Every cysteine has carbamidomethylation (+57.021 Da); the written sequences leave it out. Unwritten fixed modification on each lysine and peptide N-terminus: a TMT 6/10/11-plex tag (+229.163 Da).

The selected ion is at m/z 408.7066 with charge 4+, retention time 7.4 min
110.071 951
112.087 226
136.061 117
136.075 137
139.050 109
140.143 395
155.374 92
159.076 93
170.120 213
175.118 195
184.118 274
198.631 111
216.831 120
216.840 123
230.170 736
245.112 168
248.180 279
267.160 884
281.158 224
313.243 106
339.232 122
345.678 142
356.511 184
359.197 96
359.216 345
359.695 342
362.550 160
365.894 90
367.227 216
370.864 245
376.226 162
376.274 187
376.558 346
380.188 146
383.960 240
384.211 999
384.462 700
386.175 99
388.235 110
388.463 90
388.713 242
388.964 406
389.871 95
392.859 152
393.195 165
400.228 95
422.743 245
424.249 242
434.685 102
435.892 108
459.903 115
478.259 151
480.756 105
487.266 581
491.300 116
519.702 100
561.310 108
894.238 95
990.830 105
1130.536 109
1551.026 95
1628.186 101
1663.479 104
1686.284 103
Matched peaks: 376.274 is y1; 491.300 is y2; 388.235 is y4(2+); 367.227 is b1; 184.118 is b1(2+); 424.249 is b2; 561.310 is b3; 281.158 is b3(2+); 345.678 is b4(2+); 422.743 is y5-98(2+); 487.266 is y6-98(2+); 380.188 is b5-98(2+); 339.232 is a1; 384.211 is parent-98(4+); 110.071 is Imm-H; 112.087 is Imm-R-17; 230.170 is whole tag; 384.462 is parent-98(4+) isotope
Sequence: HGHES(ph)QRDK
Probability: 0.99
Elemental formula: C59[13C]8H109N20[15N]2O23P
Precursor error: -0.6 ppm
Share of listed intensity explained: 44%
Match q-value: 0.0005
Source protein: LLGL scribble cell polarity complex component 2 (llgl2, Q7SZE3)
Protein positions: 7-15
Species: Danio rerio
Measured neutral mass: 1630.797 Da

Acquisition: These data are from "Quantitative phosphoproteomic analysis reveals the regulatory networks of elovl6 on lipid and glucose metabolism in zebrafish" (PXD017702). The sample material stems from Danio rerio. Experimental condition: material: liver; extract: IMAC phosphopeptide enrichment; tmt mix: wild type and elovl6 knockout livers. Enzyme: trypsin. Note that the data were acquired on Q Exactive Plus with HCD fragmentation.